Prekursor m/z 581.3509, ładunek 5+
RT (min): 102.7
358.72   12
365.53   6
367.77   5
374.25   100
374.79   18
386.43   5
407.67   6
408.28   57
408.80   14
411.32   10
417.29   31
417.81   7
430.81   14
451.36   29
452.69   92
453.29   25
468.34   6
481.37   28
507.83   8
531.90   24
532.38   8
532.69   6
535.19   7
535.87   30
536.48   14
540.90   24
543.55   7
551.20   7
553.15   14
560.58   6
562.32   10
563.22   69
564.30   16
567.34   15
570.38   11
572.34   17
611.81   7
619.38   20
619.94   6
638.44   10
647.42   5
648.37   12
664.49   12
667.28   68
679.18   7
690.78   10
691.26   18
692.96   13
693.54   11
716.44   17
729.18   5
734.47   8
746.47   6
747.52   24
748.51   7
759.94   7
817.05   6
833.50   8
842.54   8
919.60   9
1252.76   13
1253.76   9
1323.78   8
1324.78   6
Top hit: (tmtpro)-TGALSVAGYLPLAGGISPILPAQK(tmtpro) (high)
Modifications: a TMTpro tag on the N-terminus and a TMTpro tag on K24; Theoretical neutral mass: 2901.7189 Da; Precursor error: -0.3 ppm; Explained intensity: 42%; Backbone bonds with an ion: 11 of 23; Species: Streptomyces formicae; Measured neutral mass: 2901.718 Da; Order not fixed by the main ion series: T1-L4, G8-A13, I16-S17, P18-I19, P21-Q23
Explained peaks: y4^2 = 374.25; b6^2 = 417.29; y5^2 = 430.81; y1 = 451.36; b7^2 = 452.69; y7^2 = 535.87; y2-NH3 = 562.32; a4 or b10^2 = 619.38; b4 = 647.42; y10^2 = 664.49; y11^2 = 692.96; b5-H2O = 716.44; b5 = 734.47; y4 = 747.52; y4 13C = 748.51; b13^2 = 759.94; b15^2 = 817.05; b6 or y14^2 = 833.50; y5-H2O = 842.54; y9-H2O = 1252.76; y9-H2O 13C = 1253.76

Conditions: The origin of the sample is Streptomyces formicae. Conditions of this sample: material: whole-cell biomass; medium: SFM agar; time: 5 days growth. The protein sample was treated with trypsin for digestion. Acquired on Orbitrap Eclipse with CID. Fragment masses are of low resolution, good to about 0.5 m/z.